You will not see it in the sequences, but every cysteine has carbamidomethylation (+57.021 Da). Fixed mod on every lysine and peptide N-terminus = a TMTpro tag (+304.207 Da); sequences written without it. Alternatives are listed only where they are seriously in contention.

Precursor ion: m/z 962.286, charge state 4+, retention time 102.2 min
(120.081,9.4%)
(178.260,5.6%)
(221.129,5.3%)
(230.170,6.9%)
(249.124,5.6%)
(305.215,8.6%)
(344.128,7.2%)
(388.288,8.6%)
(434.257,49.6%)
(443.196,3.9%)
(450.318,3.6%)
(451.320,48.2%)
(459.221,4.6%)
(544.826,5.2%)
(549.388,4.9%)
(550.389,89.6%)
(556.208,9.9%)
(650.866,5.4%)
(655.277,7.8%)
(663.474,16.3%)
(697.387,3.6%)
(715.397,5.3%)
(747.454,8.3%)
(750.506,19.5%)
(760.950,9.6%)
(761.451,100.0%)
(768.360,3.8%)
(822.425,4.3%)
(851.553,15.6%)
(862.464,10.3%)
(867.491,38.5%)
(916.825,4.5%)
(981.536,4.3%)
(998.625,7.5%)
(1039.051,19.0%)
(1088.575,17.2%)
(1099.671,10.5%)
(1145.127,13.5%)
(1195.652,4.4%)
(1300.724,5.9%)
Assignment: EPPSFVQKPDPMDVLTGSNVTFTSIVK (99%)
Chemical formula: C156[13C]21H284N34[15N]6O51S
Bond coverage: 16 of 26
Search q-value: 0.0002
Protein: Titin (Ttn, A2ASS6)
Observed mass: 3845.115 Da
Order not shown by the fragments: P2-S4, V6-K8, P9-D10, P11-M12, V14-L15, G17-V20
Assigned peaks: {"120.08": "immonium F", "221.13": "internal TF-CO", "249.12": "internal TF", "305.22": "intact tag", "344.13": "internal DPM", "434.26": "b1", "443.20": "internal PMDV", "451.32": "y1", "550.39": "y2", "556.21": "internal PDPMD", "655.28": "internal PDPMDV", "663.47": "y3", "697.39": "b4-H2O", "715.40": "b4", "750.51": "y4", "761.45": "b8++", "851.55": "y5", "862.46": "b5", "867.49": "b10++", "981.54": "b12++", "998.63": "y6", "1039.05": "b13++", "1099.67": "y7", "1145.13": "b15++", "1195.65": "b16++"}

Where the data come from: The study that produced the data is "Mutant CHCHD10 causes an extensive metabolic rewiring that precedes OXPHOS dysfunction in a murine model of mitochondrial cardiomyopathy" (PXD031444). The biological source of the sample is Mus musculus. Conditions of this sample: material: heart. Protein cleavage by trypsin. Note that the data were acquired on Orbitrap Fusion Lumos with HCD fragmentation.